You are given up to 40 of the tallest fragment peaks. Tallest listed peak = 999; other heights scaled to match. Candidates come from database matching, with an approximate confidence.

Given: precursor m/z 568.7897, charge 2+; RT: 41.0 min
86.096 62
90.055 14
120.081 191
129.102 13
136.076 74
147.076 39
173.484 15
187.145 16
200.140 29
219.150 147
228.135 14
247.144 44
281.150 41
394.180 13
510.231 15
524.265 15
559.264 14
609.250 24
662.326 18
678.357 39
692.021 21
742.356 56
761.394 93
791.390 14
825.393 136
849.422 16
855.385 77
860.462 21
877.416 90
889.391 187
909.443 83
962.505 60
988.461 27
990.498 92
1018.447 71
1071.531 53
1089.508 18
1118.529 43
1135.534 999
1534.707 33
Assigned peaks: 90.055 = y1; 147.076 = y2; 909.443 = y9; 228.135 = b2; 877.416 = b8; 990.498 = b9; 524.265 = b10^2; 200.140 = a2; 849.422 = a8; 962.505 = a9; 86.096 = immonium L/I; 136.076 = immonium Y
Plausible peptides:
1) NLYREGSGIGA, high
Error: +2.3 ppm | Intensity explained: 19% | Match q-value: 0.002 | From protein: Citrate synthase, mitochondrial (CS, O75390) | Residues: 219-229 | Taxon: Homo sapiens | Observed mass: 1135.565 Da

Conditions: Species: Homo sapiens. The sample: run type: fraction series; strain: SK-N-MC expressing HLA-A*02:01; material: cells; health: Ewing sarcoma; treatment: untreated; extract: HLA class I peptides (bb7.2 immunoprecipitation); fraction: 4. No protease digestion was performed before the peptides were measured. The instrument in this experiment was Orbitrap Fusion.